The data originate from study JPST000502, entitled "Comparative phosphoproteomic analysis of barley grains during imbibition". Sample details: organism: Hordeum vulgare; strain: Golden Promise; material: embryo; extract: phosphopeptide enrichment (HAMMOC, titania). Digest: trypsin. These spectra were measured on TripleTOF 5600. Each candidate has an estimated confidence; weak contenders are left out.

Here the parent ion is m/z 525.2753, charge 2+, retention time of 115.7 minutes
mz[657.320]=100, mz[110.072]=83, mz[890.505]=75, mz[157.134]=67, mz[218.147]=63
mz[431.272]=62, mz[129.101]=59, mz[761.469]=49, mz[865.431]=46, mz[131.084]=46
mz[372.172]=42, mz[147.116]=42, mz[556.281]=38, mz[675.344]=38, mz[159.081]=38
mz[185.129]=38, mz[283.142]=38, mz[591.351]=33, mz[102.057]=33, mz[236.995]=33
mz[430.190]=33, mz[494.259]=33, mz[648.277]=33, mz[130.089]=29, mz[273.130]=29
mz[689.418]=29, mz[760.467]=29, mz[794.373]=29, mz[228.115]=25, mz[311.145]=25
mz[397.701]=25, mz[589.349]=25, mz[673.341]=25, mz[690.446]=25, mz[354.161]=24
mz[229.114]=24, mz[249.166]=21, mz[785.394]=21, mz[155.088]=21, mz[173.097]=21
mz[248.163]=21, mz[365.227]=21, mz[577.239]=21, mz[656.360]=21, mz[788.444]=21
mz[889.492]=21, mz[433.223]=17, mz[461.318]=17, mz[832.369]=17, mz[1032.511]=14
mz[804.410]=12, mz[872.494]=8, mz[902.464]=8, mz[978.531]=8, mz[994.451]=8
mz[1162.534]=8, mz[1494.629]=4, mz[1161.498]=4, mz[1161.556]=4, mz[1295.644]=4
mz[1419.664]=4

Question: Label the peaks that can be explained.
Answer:
ion	m/z
y2	218.15
y4	494.26
y5	657.32
y6	794.37
y6^2	397.70
y7	865.43
b2	185.13
b5	556.28
y1-18	129.10
a2	157.13
internal HYFE	577.24
imm. H	110.07

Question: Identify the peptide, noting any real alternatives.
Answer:
1. ALAHYFEAK [confident]

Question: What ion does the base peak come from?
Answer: The ion at m/z 657.320 is y5, corresponding to the last 5 residues (YFEAK), charge 1+.

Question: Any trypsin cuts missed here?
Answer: Missed cleavages: none.

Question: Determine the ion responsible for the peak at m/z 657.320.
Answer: Peak m/z 657.320 -> y5: the last 5 residues (YFEAK), charge 1+.